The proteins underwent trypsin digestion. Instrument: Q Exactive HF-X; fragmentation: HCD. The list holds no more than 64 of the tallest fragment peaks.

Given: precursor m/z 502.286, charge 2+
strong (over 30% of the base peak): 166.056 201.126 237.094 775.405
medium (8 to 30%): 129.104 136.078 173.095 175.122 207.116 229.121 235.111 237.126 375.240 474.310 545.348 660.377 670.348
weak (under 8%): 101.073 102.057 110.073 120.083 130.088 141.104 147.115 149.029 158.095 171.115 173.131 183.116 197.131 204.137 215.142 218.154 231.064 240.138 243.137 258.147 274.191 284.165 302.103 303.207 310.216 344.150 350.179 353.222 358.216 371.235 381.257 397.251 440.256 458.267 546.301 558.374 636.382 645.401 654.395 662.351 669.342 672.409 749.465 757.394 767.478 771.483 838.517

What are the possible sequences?
* EKLSPVLAM(+15.99) (confident, 99%)

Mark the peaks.
166.056,y1
237.094,y2
375.240,b7-18^2
173.095,y2-64
240.138,b2-18
350.179,y3
371.235,b3
636.382,b6-18
654.395,b6
310.216,internal PVL
397.251,internal LSPV
353.222,b3-18
258.147,b2
458.267,b4
440.256,b4-18
546.301,y5
749.465,b7-18
381.257,internal PVLA
767.478,b7
284.165,internal SPV
102.057,a1
838.517,b8

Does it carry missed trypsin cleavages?
Number missed: 1, directly after K2.

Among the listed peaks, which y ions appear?
y1, y2, y3 and y5.

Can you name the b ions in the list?
b2, b3, b4, b6, b7 and b8.

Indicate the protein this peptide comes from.
Aldehyde-alcohol dehydrogenase (CKN69_12380, A0A2R8A1J6, Carnobacterium divergens), residues 348 to 356; number of other genes with the same peptide: 2.